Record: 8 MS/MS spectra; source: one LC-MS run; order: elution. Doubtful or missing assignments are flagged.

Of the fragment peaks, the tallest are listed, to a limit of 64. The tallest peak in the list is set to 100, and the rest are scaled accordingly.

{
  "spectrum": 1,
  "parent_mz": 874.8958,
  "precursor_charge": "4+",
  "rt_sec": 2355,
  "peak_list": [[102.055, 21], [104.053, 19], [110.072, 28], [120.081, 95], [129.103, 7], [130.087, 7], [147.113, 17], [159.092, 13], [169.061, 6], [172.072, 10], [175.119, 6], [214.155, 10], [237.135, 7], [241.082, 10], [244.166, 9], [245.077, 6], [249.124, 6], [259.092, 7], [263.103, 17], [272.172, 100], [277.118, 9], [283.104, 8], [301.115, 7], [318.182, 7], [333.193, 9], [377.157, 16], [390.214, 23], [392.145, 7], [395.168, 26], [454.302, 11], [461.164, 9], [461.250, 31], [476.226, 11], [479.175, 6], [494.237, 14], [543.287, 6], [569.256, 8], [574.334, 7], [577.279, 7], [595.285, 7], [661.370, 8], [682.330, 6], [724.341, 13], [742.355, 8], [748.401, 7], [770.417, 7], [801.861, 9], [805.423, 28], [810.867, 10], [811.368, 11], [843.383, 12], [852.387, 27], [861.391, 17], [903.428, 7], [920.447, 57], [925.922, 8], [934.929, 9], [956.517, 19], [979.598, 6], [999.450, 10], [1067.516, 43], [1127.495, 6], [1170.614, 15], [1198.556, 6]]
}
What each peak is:
147.113: y1
333.193: y2
390.214: y3
461.250: y4
574.334: y5
661.370: y6
748.401: y7
805.423: y8
920.447: y9
1067.516: y10
1198.556: y11
395.168: b3
494.237: b4
595.285: b5
742.355: b6
810.867: b14++
861.391: b15++
934.929: b16++
999.450: b17++
129.103: y1-H2O
130.087: y1-NH3
903.428: y9-NH3
241.082: b2-NH3
377.157: b3-H2O
476.226: b4-H2O
577.279: b5-H2O
724.341: b6-H2O
801.861: b14-H2O++
852.387: b15-H2O++
925.922: b16-H2O++
102.055: a1
172.072: int GN
237.135: int HV
245.077: int DE
249.124: int TF
259.092: int EE
263.103: int FD
277.118: int FE
283.104: int EGN-H2O
301.115: int EGN
104.053: imm. M
110.072: imm. H
120.081: imm. F
159.092: imm. W
811.368: b14++ isotope
Rank 1: EQHVTFPAHTIDEDTFEEGNMFDGSSIAGWK picked at isotope +1
ID confidence: confident
Alternative assignments: n/a
Modifications: none; Precursor neutral mass: 3495.554 Da (M+1 peak)

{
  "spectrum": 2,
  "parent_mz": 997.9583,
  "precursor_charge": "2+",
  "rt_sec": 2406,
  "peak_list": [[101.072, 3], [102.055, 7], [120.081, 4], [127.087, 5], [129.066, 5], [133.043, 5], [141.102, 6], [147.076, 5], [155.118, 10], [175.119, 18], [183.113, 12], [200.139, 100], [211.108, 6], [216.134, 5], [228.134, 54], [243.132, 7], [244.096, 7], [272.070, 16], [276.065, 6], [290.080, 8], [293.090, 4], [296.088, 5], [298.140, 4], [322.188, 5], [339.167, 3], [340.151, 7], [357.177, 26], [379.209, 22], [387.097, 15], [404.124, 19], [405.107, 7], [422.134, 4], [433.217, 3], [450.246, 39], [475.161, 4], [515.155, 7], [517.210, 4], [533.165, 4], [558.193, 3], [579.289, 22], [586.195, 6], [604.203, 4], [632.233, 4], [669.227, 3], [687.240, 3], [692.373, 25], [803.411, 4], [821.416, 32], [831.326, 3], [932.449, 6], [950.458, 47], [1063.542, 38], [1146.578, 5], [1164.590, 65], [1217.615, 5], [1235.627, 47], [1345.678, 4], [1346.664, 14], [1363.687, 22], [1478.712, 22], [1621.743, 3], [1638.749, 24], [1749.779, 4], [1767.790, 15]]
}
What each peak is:
175.119: y1
322.188: y2
379.209: y3
450.246: y4
579.289: y5
692.373: y6
821.416: y7
950.458: y8
1063.542: y9
1164.590: y10
1235.627: y11
1363.687: y12
1478.712: y13
1638.749: y14
1767.790: y15
228.134: b2
357.177: b3
517.210: b4
632.233: b5
831.326: b7
433.217: y4-NH3
803.411: y7-H2O
932.449: y8-H2O
1146.578: y10-H2O
1217.615: y11-H2O
1345.678: y12-H2O
1346.664: y12-NH3
1749.779: y15-H2O
211.108: b2-NH3
339.167: b3-H2O
340.151: b3-NH3
200.139: a2
129.066: int AG
243.132: int IE
272.070: int EC[Carbamidomethyl]-H2O
276.065: int C[Carbamidomethyl]D
290.080: int EC[Carbamidomethyl]
387.097: int EC[Carbamidomethyl]D-H2O
404.124: int C[Carbamidomethyl]DQ
405.107: int EC[Carbamidomethyl]D
475.161: int C[Carbamidomethyl]DQA
533.165: int EC[Carbamidomethyl]DQ
101.072: imm. Q
102.055: imm. E
120.081: imm. F
133.043: imm. C(cam)
Rank 1: NIEC[Carbamidomethyl]DQATLEELEAGFR
ID confidence: confident
Alternative assignments: n/a
Modifications: carbamidomethylation on C4; Precursor neutral mass: 1993.902 Da

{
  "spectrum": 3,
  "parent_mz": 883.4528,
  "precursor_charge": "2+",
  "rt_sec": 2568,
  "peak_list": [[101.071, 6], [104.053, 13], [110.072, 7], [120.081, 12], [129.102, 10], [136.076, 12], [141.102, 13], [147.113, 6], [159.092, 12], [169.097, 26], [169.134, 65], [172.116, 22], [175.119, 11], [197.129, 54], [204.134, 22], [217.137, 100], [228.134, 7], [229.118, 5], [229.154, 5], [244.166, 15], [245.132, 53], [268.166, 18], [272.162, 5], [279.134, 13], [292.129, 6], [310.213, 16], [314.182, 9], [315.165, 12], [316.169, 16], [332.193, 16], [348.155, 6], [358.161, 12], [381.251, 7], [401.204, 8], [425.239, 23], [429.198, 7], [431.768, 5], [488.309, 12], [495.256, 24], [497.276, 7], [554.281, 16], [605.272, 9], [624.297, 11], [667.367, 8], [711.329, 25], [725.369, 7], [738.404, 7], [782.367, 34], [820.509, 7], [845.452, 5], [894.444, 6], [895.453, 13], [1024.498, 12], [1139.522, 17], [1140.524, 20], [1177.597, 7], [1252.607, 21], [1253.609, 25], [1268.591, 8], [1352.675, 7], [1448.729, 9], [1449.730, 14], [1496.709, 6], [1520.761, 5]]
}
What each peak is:
147.113: y1
204.134: y2
332.193: y3
495.256: y4
624.297: y5
711.329: y6
782.367: y7
895.453: y8
1024.498: y9
1139.522: y10
1252.607: y11
1448.729: y13
245.132: b2
316.169: b3
129.102: y1-H2O
314.182: y3-H2O
315.165: y3-NH3
217.137: a2
141.102: int AP-CO
169.097: int AP
169.134: int PV-CO
197.129: int PV
229.118: int LD
268.166: int APV
272.162: int IAS
292.129: int YQ
310.213: int PVL
358.161: int LDE
381.251: int IAPV
401.204: int EIAS
425.239: int PVLD
429.198: int DEIA
554.281: int PVLDE
667.367: int PVLDEI
101.071: imm. Q
104.053: imm. M
136.076: imm. Y
1140.524: y10 isotope
1253.609: y11 isotope
1449.730: y13 isotope
Rank 1: MIAPVLDEIASEYQGK picked at isotope +2
ID confidence: confident
Alternative assignments: n/a
Modifications: none; Precursor neutral mass: 1764.891 Da (M+2 peak)

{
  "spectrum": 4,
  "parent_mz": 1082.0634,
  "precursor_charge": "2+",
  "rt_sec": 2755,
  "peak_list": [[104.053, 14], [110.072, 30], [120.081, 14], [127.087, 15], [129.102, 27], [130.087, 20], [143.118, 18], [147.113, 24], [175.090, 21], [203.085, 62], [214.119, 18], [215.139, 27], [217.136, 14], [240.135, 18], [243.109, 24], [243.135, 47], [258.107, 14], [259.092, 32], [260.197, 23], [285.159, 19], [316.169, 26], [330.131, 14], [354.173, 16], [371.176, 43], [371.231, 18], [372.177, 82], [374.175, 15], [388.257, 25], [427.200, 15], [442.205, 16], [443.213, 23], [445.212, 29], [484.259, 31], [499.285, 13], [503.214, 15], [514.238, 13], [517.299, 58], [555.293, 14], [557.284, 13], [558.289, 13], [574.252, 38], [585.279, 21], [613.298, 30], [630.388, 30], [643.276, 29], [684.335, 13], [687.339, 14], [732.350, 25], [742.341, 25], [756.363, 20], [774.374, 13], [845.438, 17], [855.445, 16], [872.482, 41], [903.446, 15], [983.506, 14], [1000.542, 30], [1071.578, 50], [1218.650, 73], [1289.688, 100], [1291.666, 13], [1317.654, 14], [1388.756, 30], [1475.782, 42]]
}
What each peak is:
147.113: y1
260.197: y2
388.257: y3
517.299: y4
630.388: y5
872.482: y7
1000.542: y8
1071.578: y9
1218.650: y10
1289.688: y11
1388.756: y12
1475.782: y13
203.085: b2
316.169: b3
445.212: b4
574.252: b5
687.339: b6
774.374: b7
129.102: y1-H2O
130.087: y1-NH3
371.231: y3-NH3
499.285: y4-H2O
427.200: b4-H2O
756.363: b7-H2O
175.090: a2
215.139: int IE-CO
243.109: int QN
243.135: int IE
258.107: int EQ
259.092: int EE
372.177: int IEE
374.175: int MIE
442.205: int AQNQ
503.214: int MIEE
104.053: imm. M
120.081: imm. F
Rank 1: AMIEELSVAFAQNQIEQIK picked at isotope +1
ID confidence: confident
Alternative assignments: n/a
Modifications: none; Precursor neutral mass: 2162.112 Da (M+1 peak)

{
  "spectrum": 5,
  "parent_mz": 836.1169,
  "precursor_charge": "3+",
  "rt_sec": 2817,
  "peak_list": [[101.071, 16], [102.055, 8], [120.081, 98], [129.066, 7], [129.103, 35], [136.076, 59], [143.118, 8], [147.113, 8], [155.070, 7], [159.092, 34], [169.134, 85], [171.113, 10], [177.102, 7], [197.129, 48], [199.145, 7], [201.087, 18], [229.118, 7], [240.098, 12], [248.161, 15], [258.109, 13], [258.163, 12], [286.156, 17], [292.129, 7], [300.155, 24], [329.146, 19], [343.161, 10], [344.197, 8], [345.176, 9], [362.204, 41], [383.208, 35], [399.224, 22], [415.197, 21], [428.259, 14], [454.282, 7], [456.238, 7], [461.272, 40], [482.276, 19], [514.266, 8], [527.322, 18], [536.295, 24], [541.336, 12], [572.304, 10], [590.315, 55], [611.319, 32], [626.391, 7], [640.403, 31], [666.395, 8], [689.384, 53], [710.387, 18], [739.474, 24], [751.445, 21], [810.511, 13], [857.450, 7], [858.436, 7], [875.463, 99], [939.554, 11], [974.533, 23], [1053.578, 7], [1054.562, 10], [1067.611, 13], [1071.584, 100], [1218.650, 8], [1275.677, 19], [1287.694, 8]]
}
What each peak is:
147.113: y1
248.161: y2
362.204: y3
461.272: y4
590.315: y5
689.384: y6
875.463: y7
974.533: y8
1071.584: y9
536.295: y9++
1218.650: y10
1275.677: y11
541.336: b5
640.403: b6
739.474: b7
810.511: b8
939.554: b9
1067.611: b10
1287.694: b12
129.103: y1-H2O
344.197: y3-H2O
345.176: y3-NH3
572.304: y5-H2O
857.450: y7-H2O
858.436: y7-NH3
1053.578: y9-H2O
1054.562: y9-NH3
143.118: int VA-CO
169.134: int PV-CO
171.113: int VA
197.129: int PV
199.145: int VV
201.087: int AE
229.118: int VE
240.098: int EQ-H2O
258.109: int EQ
258.163: int VW-CO
286.156: int VW
292.129: int QY
300.155: int DAL
329.146: int AEQ
343.161: int EVN
383.208: int PVW
399.224: int DALV
415.197: int WVE
482.276: int PVWV
514.266: int VWVE
611.319: int PVWVE
710.387: int PVWVEV
101.071: imm. Q
102.055: imm. E
120.081: imm. F
136.076: imm. Y
159.092: imm. W
Rank 1: IKDALVVAEQYGFPVWVEVNTK picked at isotope +1
ID confidence: confident
Alternative assignments: n/a
Modifications: none; Precursor neutral mass: 2505.329 Da (M+1 peak)

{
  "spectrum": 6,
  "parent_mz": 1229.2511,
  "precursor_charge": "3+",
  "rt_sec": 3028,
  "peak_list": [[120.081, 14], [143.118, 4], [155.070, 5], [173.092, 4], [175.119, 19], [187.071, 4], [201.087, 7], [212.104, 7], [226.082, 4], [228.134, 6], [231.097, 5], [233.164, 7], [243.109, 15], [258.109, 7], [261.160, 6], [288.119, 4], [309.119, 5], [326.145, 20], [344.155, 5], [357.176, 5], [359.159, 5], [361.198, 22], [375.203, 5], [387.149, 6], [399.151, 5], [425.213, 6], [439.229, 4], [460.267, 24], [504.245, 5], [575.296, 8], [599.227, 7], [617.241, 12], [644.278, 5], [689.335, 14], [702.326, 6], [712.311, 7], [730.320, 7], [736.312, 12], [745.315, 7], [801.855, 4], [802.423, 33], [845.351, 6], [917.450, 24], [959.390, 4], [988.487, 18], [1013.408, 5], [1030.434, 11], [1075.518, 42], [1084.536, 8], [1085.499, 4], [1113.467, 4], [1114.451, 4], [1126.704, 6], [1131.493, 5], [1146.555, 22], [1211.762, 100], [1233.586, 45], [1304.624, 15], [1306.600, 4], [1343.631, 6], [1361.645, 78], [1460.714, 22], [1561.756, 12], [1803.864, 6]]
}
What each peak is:
175.119: y1
361.198: y2
460.267: y3
575.296: y4
689.335: y5
802.423: y6
917.450: y7
988.487: y8
1075.518: y9
1146.555: y10
1233.586: y11
1304.624: y12
1361.645: y13
1460.714: y14
1561.756: y15
1803.864: y17
201.087: b2
258.109: b3
387.149: b4
617.241: b6
730.320: b7
845.351: b8
959.390: b9
1030.434: b10
1343.631: y13-H2O
599.227: b6-H2O
712.311: b7-H2O
1013.408: b10-NH3
1113.467: b11-H2O
1114.451: b11-NH3
173.092: a2
359.159: a4
702.326: a7
187.071: int EG
228.134: int IN
231.097: int ET
233.164: int LF-CO
243.109: int NQ
261.160: int LF
288.119: int GET
326.145: int NQT-H2O
344.155: int NQT
375.203: int FIN
120.081: imm. F
Rank 1: AEGETEIDNATSSTTLFINQTVGASASADLNDVWR picked at isotope +2
ID confidence: confident
Alternative assignments: n/a
Modifications: none; Precursor neutral mass: 3684.731 Da (M+2 peak)

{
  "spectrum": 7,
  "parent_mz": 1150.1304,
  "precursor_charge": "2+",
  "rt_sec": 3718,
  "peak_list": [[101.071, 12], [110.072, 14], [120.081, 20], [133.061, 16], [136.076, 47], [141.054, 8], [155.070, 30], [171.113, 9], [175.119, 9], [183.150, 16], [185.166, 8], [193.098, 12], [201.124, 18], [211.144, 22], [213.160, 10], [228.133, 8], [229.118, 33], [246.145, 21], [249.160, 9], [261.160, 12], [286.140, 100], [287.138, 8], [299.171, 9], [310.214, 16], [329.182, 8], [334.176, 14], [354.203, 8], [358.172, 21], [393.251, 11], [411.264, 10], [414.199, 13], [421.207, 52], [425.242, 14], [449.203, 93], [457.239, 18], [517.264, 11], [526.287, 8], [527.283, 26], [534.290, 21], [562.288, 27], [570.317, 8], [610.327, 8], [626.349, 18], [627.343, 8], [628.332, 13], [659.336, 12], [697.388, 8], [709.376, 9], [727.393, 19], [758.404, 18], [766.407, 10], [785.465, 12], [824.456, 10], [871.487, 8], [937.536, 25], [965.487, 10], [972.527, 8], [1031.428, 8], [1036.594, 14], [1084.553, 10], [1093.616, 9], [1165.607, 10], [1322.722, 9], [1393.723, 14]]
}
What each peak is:
133.061: y1
246.145: y2
229.118: b2
286.140: b3
449.203: b4
562.288: b5
659.336: b6
871.487: b8
228.133: y2-H2O
527.283: y5-NH3
627.343: y6-H2O
628.332: y6-NH3
201.124: a2
421.207: a4
534.290: a5
299.171: int QAV
310.214: int PLV
329.182: int SQI
334.176: int LGY
358.172: int GTQA
411.264: int PLVT
414.199: int PTSQ
626.349: int PTSQIV
101.071: imm. Q
136.076: imm. Y
Rank 1: DLGYIPLVTPTSQIVGTQAVLN
ID confidence: probable
Alternative assignments: n/a
Modifications: none; Precursor neutral mass: 2298.246 Da

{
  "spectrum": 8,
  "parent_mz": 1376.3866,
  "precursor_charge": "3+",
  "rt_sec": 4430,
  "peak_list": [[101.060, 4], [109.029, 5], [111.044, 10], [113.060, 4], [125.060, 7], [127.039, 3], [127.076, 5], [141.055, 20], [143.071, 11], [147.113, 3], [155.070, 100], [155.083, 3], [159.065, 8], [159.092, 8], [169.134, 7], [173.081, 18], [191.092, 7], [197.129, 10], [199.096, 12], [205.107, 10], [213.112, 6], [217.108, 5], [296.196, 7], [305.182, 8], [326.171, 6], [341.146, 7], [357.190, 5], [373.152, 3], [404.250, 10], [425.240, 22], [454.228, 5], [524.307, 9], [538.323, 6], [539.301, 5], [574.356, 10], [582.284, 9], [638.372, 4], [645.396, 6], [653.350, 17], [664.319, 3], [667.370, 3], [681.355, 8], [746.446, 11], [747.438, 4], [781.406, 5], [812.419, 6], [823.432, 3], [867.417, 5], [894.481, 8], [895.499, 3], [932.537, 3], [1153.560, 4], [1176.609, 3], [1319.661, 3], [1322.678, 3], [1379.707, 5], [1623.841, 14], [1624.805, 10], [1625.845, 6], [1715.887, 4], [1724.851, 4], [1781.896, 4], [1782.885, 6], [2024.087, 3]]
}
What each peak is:
147.113: y1
305.182: y3
404.250: y4
574.356: y6
645.396: y7
746.446: y8
932.537: y10
1322.678: y13
1379.707: y14
1623.841: y16
812.419: y16++
1781.896: y18
326.171: b3
425.240: b4
524.307: b5
653.350: b6
894.481: b9
681.355: y14-H2O++
296.196: int PVV
341.146: int PDQ
373.152: int GEW
454.228: int PDQL
538.323: int PVVEI
159.092: imm. W
1782.885: y18 isotope
Rank 1: DLPVVEIGAPDQLQ[Deamidated]VGEWVLAIGTPFGFDQSVTAGIVSAK picked at isotope +2
ID confidence: possible
Alternative assignments: DLPVVEIGAPDQ[Deamidated]LQVGEWVLAIGTPFGFDQSVTAGIVSAK picked at isotope +2 [possible]; DLPVVEIGAPDQLQVGEWVLAIGTPFGFDQSVTAGIVSAK picked at isotope +3 [unlikely]
Precursor neutral mass: 4126.138 Da (M+2 peak)

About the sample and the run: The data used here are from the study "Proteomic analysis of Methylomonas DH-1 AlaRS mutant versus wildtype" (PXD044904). Derived from Methylomonas sp. The sample: strain: DH-1; material: cells; medium: nitrate mineral salts medium with 20% methane. The digesting enzyme was trypsin. Measured on Q Exactive Plus (HCD).